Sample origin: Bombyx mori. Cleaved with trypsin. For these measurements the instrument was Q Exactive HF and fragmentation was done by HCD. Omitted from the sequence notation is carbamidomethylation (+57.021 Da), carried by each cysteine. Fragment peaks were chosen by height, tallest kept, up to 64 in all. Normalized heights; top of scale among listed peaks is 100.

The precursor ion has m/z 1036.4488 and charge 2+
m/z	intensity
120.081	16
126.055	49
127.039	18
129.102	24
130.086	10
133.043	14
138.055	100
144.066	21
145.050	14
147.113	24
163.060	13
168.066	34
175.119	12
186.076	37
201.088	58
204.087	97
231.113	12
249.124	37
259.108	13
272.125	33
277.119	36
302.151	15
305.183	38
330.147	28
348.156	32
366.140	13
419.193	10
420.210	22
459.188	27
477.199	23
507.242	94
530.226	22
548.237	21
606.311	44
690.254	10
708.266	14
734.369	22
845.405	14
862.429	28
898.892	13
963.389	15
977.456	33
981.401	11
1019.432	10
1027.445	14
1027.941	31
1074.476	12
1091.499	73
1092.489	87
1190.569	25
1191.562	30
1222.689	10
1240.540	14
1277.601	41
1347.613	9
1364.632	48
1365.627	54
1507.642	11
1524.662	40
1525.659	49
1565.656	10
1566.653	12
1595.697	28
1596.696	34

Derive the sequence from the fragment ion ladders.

The precursor has m/z 1036.4488 and charge 2+, which gives a neutral mass of 2070.883 Da.

y ions: C-terminus first, starting mass water plus a proton (19.018):
y1 147.113: +128.095 = K
y3 305.183: +158.070 = possibly A + S, or G + T (order not shown)
y4 420.210: +115.027 = D
y5 507.242: +87.032 = S
y6 606.311: +99.069 = V
y7 734.369: +128.058 = Q
y8 862.429: +128.060 = Q
y9 977.456: +115.027 = D
y10 1091.499: +114.043 = N
y11 1190.569: +99.070 = V
y12 1277.601: +87.032 = S
y13 1364.632: +87.031 = S
y14 1524.662: +160.030 = C(+57.02)
y15 1595.697: +71.035 = A
From the final y ion to the full peptide (MH+): 476.19 = a stretch that the mass alone does not identify

b series, read from the N-terminus, starting from a proton (1.007):
b2 277.119: +276.112 = possibly E + F (order not shown)
b3 348.156: +71.037 = A
b4 477.199: +129.043 = E
b5 548.237: +71.038 = A
b6 708.266: +160.029 = C(+57.02)
b(n) 981.401: +273.135 = a stretch that the mass alone does not identify
b(n) 1565.656: +584.255 = a stretch that the mass alone does not identify

Putting the steps together: [gap 276.112]AEACSSVNDQQVSD[gap 158.070]K. This is not a full sequence.

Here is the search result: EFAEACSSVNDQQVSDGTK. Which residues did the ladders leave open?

276.112: EF, 276.111 by calculation
158.070: GT, 158.069 by calculation
Whole peptide: calculated 2070.880 Da, measured 2070.883.

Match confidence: 0.99
Interpreted peaks: y5 (507.242), y10 (1091.499), int AE (201.088), y13 isotope (1365.627), y14 isotope (1525.659), y13 (1364.632), y6 (606.311), y12 (1277.601), y14 (1524.662), y3 (305.183), a2 (249.124), b2 (277.119), y15 isotope (1596.696), y9 (977.456), int AEA (272.125), b3 (348.156), precursor-NH3 2+ (1027.941), y11 isotope (1191.562), y8 (862.429), b3-H2O (330.147), y15 (1595.697), b4-H2O (459.188), y11 (1190.569), y1 (147.113), y1-H2O (129.102), b4 (477.199), b5-H2O (530.226), y4 (420.210), y7 (734.369), b5 (548.237), imm F (120.081), b9-H2O (963.389), b6 (708.266), imm C(cam) (133.043), y8-NH3 (845.405), precursor-H2O 2+ (1027.445), b2-H2O (259.108), y10-NH3 (1074.476), b14 isotope (1566.653), y14-NH3 (1507.642), b9 (981.401), int FAEA (419.193), y1-NH3 (130.086), b6-H2O (690.254), b14 (1565.656), y13-NH3 (1347.613)